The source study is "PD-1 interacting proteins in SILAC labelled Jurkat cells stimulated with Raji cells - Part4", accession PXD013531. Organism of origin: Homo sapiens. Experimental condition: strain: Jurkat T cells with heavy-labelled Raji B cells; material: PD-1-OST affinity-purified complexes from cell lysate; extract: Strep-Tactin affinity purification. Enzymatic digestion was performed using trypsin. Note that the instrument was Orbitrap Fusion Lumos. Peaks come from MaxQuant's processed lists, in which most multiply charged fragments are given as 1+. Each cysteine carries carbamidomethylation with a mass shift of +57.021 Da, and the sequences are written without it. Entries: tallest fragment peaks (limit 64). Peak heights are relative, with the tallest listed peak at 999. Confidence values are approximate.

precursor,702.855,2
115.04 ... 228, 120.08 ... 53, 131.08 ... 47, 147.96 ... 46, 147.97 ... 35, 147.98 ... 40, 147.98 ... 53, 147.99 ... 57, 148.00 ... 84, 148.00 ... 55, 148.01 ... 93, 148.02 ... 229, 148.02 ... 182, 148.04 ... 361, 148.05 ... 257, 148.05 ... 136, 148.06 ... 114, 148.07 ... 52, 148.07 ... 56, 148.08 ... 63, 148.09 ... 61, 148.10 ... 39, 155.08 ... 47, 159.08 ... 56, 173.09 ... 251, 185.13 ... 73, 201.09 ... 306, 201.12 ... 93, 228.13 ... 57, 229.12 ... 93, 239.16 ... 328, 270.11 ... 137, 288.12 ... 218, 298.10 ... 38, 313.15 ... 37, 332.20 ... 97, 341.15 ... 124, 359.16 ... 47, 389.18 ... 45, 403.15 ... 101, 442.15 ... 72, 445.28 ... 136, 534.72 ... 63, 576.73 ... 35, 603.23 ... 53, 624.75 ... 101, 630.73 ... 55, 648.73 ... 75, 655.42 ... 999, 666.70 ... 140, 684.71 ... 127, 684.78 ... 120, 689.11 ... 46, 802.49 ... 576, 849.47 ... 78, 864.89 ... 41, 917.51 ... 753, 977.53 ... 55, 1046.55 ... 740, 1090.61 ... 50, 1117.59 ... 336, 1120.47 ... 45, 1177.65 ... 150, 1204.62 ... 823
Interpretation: AESAEDFPILFR[+10.0083] (very strong, 99%)
Elemental formula: C58[13C]6H95N11[15N]4O20; Calculated monoisotopic mass: 1403.6960 Da; Intensity explained: 58%; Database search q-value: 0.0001; From protein: Acetyl-CoA carboxylase 2 (ACACB, O00763); Location: 467-478; Organism: Homo sapiens; Precursor neutral mass: 1403.695 Da; Residues the ladder does not order: A1-E2, P8-I9
Annotated peaks:
- 185.13: y1
- 332.20: y2
- 445.28: y3
- 655.42: y5
- 802.49: y6
- 917.51: y7
- 1046.55: y8
- 1117.59: y9
- 1204.62: y10
- 201.09: b2
- 288.12: b3
- 359.16: b4
- 270.11: b3-H2O
- 341.15: b4-H2O
- 173.09: a2
- 131.08: SA-CO internal
- 159.08: SA internal
- 403.15: SAED internal
- 120.08: imm F